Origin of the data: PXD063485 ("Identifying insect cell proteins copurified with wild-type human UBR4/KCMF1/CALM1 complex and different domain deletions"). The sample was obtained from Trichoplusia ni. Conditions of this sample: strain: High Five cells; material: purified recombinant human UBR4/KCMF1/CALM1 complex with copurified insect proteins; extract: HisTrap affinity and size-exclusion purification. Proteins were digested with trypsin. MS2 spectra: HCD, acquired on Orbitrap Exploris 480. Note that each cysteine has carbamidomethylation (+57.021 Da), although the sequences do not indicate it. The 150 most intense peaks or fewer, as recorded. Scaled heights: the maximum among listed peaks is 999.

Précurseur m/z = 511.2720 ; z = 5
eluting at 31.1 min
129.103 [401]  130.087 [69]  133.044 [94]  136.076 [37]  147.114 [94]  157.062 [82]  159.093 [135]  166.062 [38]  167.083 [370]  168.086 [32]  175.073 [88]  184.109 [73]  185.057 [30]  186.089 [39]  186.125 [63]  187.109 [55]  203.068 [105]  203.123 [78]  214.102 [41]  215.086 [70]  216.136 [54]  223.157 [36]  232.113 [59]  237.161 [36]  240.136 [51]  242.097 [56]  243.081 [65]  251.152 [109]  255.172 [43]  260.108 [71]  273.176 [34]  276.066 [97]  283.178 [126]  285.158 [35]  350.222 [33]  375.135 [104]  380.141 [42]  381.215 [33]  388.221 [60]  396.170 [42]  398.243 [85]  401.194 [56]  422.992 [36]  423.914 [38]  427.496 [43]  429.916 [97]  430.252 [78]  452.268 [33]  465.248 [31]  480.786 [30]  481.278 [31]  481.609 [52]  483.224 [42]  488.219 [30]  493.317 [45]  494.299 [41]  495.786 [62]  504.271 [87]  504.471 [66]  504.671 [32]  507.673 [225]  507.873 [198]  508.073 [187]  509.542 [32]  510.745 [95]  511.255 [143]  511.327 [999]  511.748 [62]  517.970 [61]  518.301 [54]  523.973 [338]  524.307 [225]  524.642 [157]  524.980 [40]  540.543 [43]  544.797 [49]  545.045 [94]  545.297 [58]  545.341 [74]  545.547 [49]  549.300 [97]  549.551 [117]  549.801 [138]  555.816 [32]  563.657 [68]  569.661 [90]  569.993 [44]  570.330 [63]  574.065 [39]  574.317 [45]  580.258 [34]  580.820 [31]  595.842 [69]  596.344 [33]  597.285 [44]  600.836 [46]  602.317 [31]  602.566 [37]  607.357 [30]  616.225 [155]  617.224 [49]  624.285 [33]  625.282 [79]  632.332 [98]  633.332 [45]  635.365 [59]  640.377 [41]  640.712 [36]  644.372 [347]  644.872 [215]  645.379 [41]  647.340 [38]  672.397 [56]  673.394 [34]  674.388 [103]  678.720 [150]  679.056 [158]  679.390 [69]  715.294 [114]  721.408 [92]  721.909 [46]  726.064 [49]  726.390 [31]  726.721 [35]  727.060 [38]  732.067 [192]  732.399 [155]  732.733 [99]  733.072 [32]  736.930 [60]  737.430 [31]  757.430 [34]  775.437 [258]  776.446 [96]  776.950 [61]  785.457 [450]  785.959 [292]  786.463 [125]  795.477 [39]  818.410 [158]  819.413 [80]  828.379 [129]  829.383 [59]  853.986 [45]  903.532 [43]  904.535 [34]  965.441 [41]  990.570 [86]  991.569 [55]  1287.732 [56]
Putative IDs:
1. QMVCDVLHPGKPTVSKTEIREK | firm, 99%
Error: -0.6 ppm
Bonds covered: 16 of 21
Source protein: 40S ribosomal protein S24 (LOC113494829, A0A7E5VLP1)
Organism: Trichoplusia ni
Observed mass: 2551.324 Da
Residues the ladder does not order: Q1-M2, G10-K11, T13-V14, I19-E21
Labelled peaks: y1-H2O (129.10), y1-NH3 (130.09), imm(C(cam)) (133.04), y1 (147.11), internal-GK (186.13), internal-VS (187.11), internal-SK (216.14), internal-LH-CO (223.16), a2 (232.11), b2-H2O (242.10), b2-NH3 (243.08), internal-LH (251.15), b2 (260.11), y4²⁺ (273.18), internal-CD (276.07), internal-PGK (283.18), internal-VLH (350.22), internal-VCD (375.14), y6²⁺ (388.22), y11³⁺ (429.92), y11³⁺+i (430.25), y7²⁺ (452.27), internal-DVLH (465.25), internal-PGKPT (481.28), b8-H2O²⁺ (483.22), internal-CDVL (488.22), y8²⁺ (495.79), p-H2O⁵⁺ (507.67), p-NH3⁵⁺ (507.87), p-NH3⁵⁺+i (508.07), y14³⁺ (523.97), y14³⁺+i (524.31), y14³⁺+2i (524.64), y14³⁺+3i (524.98), y4 (545.34), y15³⁺ (569.66), y15³⁺+i (569.99), y15³⁺+2i (570.33), y10²⁺ (595.84), y10²⁺+i (596.34), y16³⁺ (607.36), b5-H2O (616.23), b5-H2O+i (617.22), y11-H2O²⁺ (635.37), y17³⁺ (640.38), y17³⁺+i (640.71), y11²⁺ (644.37), y11²⁺+i (644.87), y11²⁺+2i (645.38), y5 (674.39), y18³⁺ (678.72), y18³⁺+i (679.06), y18³⁺+2i (679.39), b6-H2O (715.29), y19³⁺ (732.07), y19³⁺+i (732.40), y19³⁺+2i (732.73), y19³⁺+3i (733.07), y13²⁺ (736.93), y13²⁺+i (737.43), y6-H2O (757.43), y6 (775.44), y6+i (776.45), y14²⁺ (785.46), y14²⁺+i (785.96), y14²⁺+2i (786.46), b7-H2O (828.38), b7-H2O+i (829.38), y15²⁺ (853.99), y7 (903.53), y7+i (904.54), b8-H2O (965.44), y8 (990.57), y8+i (991.57), y11 (1287.73)